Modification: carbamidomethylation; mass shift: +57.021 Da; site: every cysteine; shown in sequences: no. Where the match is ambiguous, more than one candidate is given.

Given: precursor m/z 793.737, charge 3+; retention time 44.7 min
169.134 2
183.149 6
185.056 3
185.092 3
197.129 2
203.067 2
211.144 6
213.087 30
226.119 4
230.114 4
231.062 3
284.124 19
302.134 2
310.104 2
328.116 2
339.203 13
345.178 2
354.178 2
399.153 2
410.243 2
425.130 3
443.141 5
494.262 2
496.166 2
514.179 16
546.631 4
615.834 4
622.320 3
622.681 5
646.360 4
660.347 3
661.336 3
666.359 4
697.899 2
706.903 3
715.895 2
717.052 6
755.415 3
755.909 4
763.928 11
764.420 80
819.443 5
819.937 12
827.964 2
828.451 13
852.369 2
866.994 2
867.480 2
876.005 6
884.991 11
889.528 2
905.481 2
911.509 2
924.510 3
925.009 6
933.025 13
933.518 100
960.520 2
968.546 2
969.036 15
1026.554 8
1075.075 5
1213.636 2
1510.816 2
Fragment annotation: y10 2+ at 615.834, y11 2+ at 666.359, y12 2+ at 715.895, y13 2+ at 764.420, y14 2+ at 828.451, y15 2+ at 884.991, y16 2+ at 933.518, y17 2+ at 969.036, y18 2+ at 1026.554, y19 2+ at 1075.075, y19 3+ at 717.052, b2 at 231.062, b3 at 328.116, b4 at 443.141, b5 at 514.179, b8 at 852.369, y10-NH3 at 1213.636, y13-NH3 at 1510.816, y13-H2O 2+ at 755.415, y13-NH3 2+ at 755.909, y14-H2O 2+ at 819.443, y14-NH3 2+ at 819.937, y16-H2O 2+ at 924.510, y16-NH3 2+ at 925.009, y17-NH3 2+ at 960.520, b3-H2O at 310.104, b4-H2O at 425.130, b5-H2O at 496.166, a2 at 203.067, int. PV-CO at 169.134, int. PL-CO at 183.149, int. DP-CO at 185.092, int. PV at 197.129, int. PL at 211.144, int. DP at 213.087, int. QP at 226.119, int. PDA at 284.124, int. PLQ at 339.203, int. DPDA at 399.153, int. APLQ at 410.243, int. PDAPL at 494.262, int. PDAPLQ at 622.320
Sequence: DDPDAPLQPVTPLQLFEGRRN[Deamidated]
Certainty: 75%
Runners-up: DDPDAPLQPVTPLQ[Deamidated]LFEGRRN, probability 20%
Same sequence; the site is what is uncertain.
Observed mass: 2378.189 Da

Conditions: Source organism: Homo sapiens. Sample details: material: breast milk. The method of fragmentation was HCD.